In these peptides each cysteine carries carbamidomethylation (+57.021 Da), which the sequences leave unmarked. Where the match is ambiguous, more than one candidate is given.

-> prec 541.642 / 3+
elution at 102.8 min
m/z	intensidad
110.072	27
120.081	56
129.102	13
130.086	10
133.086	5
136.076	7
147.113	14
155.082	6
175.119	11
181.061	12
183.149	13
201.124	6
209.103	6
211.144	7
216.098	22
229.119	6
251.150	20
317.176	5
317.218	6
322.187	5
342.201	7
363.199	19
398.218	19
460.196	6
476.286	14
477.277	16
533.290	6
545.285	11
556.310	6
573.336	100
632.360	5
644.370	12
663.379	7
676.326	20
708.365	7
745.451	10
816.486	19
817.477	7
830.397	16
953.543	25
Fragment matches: 147.113 y1+ +K; 317.218 y3+ +AV; 533.290 y5+ +TD; 632.360 y6+ +V; 745.451 y7+ +L; 816.486 y8+ +A; 953.543 y9+ +H; 477.277 y9++; 216.098 b2+ +SQ; 129.102 y1-H2O+; 130.086 y1-NH3+; 322.187 int. IHA; 342.201 int. LDL; 110.072 imm H
Ranked matches:
1) SQLDLIHALVTDAVK - 99%
Modified residues: none | Chemical formula: C72H123N19O23 | Share of listed intensity explained: 31% | Cleavages seen: 8 of 14 | Source protein: Succinate-semialdehyde dehydrogenase, mitochondrial (412305, A0A7M7R8U8) | Measured neutral mass: 1621.904 Da | Order taken from the database: S1-Q2, L3-I6, T11-D12, A13-V14

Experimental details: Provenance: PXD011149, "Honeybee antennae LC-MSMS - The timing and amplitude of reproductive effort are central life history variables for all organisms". In terms of species, the sample is from Apis mellifera. Proteins were digested with trypsin. Mass spectrometer: Q Exactive.